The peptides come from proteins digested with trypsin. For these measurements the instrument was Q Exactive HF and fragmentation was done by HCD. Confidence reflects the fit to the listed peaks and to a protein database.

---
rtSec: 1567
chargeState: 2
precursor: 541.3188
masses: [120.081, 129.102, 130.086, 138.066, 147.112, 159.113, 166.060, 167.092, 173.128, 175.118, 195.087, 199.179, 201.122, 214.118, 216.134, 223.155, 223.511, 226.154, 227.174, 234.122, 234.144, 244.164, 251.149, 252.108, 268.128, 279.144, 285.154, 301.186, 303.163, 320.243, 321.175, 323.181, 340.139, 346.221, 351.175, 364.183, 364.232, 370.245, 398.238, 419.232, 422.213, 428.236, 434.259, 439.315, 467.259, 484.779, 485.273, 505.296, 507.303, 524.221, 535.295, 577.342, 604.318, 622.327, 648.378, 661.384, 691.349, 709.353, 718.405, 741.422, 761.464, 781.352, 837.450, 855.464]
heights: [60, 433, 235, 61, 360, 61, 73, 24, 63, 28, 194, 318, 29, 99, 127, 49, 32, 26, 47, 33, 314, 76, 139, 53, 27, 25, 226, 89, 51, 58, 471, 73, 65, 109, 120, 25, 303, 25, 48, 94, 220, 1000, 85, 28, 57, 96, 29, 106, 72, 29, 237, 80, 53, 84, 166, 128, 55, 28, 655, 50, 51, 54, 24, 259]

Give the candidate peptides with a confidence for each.
LLHGGVAISSK - 99%

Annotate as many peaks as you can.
[(129.102, "y1-H2O"), (130.086, "y1-NH3"), (147.112, "y1"), (167.092, "int HG-CO"), (173.128, "int IS-CO"), (195.087, "int HG"), (199.179, "a2"), (201.122, "int IS"), (214.118, "int GGV"), (216.134, "y2-H2O"), (223.155, "int LH-CO"), (227.174, "b2"), (234.144, "y2"), (251.149, "int LH"), (252.108, "int HGG"), (285.154, "int GGVA"), (303.163, "y3-H2O"), (321.175, "y3"), (346.221, "b3-H2O"), (351.175, "int HGGV"), (364.232, "b3"), (419.232, "y9-H2O++"), (428.236, "y9++"), (434.259, "y4"), (484.779, "y10++"), (505.296, "y5"), (577.342, "b6"), (648.378, "b7"), (661.384, "y7"), (718.405, "y8"), (761.464, "b8"), (837.450, "y9-H2O"), (855.464, "y9")]

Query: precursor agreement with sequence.
Referenced to the computed m/z of 541.3218, the error is -5.6 ppm.